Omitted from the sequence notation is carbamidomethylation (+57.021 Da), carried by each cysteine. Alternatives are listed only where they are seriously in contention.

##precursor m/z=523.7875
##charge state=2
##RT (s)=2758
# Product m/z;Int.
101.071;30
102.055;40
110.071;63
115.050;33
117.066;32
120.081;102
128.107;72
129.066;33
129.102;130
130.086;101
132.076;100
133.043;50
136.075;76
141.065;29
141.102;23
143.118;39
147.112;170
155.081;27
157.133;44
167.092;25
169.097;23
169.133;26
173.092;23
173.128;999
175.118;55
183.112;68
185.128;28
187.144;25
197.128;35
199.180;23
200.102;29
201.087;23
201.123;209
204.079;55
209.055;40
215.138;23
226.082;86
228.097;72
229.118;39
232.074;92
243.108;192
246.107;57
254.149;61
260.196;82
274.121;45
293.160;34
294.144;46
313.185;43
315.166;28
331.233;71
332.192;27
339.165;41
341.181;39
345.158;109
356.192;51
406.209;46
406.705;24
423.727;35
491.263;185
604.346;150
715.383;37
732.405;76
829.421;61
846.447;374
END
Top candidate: SLNQICALK (99%)
Mods: only the fixed ones | Molecular formula: C44H79N13O14S | Monoisotopic mass: 1045.5590 Da | Intensity explained: 68% | Protein's organism: Brugia malayi | Neutral mass: 1045.560 Da | Order taken from the database: S1-L2
Explained peaks:
101.071 → imm Q
129.102 → y1-H2O
130.086 → y1-NH3
133.043 → imm C(cam)
147.112 → y1
157.133 → internal AL-CO
173.128 → a2
183.112 → b2-H2O
185.128 → internal AL
201.123 → b2
204.079 → internal CA-CO
232.074 → internal CA
243.108 → internal NQ
260.196 → y2
274.121 → internal IC
315.166 → b3
331.233 → y3
345.158 → internal ICA
356.192 → internal LNQ
423.727 → y7++
491.263 → y4
604.346 → y5
715.383 → y6-NH3
732.405 → y6
829.421 → y7-NH3
846.447 → y7

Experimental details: The biological source of the sample is Brugia malayi. Experimental condition: material: microfilariae; time: microfilariae; treatment: PNGase F deglycosylation in 18O water; extract: total tryptic peptides (no enrichment). The protein sample was treated with trypsin for digestion. Note that the data were acquired on Q Exactive with HCD fragmentation.